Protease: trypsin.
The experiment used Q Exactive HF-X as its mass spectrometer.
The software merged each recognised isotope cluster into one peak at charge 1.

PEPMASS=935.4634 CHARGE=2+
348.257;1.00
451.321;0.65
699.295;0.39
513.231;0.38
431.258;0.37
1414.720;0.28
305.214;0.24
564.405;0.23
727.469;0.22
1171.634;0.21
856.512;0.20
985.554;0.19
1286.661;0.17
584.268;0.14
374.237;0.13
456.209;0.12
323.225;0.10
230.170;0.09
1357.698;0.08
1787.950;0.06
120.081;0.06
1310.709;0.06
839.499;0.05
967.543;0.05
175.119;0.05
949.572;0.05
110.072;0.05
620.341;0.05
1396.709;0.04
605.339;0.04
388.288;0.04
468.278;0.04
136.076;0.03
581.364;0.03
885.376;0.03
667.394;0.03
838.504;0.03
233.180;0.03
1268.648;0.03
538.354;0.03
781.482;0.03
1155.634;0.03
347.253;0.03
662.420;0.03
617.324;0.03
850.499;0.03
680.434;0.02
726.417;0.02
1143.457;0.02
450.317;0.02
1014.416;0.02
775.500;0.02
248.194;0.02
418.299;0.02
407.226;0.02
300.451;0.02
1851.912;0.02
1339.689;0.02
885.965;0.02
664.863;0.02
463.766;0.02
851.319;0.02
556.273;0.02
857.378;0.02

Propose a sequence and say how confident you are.
[TMTpro]-C[Trioxidation]GADWEEYIK[TMTpro] (prob. 0.90)

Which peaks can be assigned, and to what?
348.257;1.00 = ?
451.321;0.65 = y1
699.295;0.39 = b4
513.231;0.38 = b2
431.258;0.37 = ?
1414.720;0.28 = y9
305.214;0.24 = cleaved tag
564.405;0.23 = y2
727.469;0.22 = y3
1171.634;0.21 = y6
856.512;0.20 = y4
985.554;0.19 = y5
1286.661;0.17 = y7
584.268;0.14 = b3
374.237;0.13 = ?
456.209;0.12 = b1
323.225;0.10 = ?
230.170;0.09 = ?
1357.698;0.08 = y8
1787.950;0.06 = ?
120.081;0.06 = ?
1310.709;0.06 = ?
839.499;0.05 = ?
967.543;0.05 = y5-H2O
175.119;0.05 = ?
949.572;0.05 = ?
110.072;0.05 = ?
620.341;0.05 = ?
1396.709;0.04 = y9-H2O
605.339;0.04 = ?
388.288;0.04 = ?
468.278;0.04 = ?
136.076;0.03 = Imm-Y
581.364;0.03 = ?
885.376;0.03 = b5
667.394;0.03 = ?
838.504;0.03 = y4-H2O
233.180;0.03 = ?
1268.648;0.03 = y7-H2O
538.354;0.03 = ?
781.482;0.03 = ?
1155.634;0.03 = ?
347.253;0.03 = ?
662.420;0.03 = ?
617.324;0.03 = ?
850.499;0.03 = ?
680.434;0.02 = ?
726.417;0.02 = ?
1143.457;0.02 = b7
450.317;0.02 = ?
1014.416;0.02 = b6
775.500;0.02 = ?
248.194;0.02 = ?
418.299;0.02 = ?
407.226;0.02 = ?
300.451;0.02 = ?
1851.912;0.02 = ?
1339.689;0.02 = y8-H2O
885.965;0.02 = ?
664.863;0.02 = ?
463.766;0.02 = ?
851.319;0.02 = ?
556.273;0.02 = a3
857.378;0.02 = a5

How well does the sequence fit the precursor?
Error +0.6 ppm vs. calculated m/z 935.4629.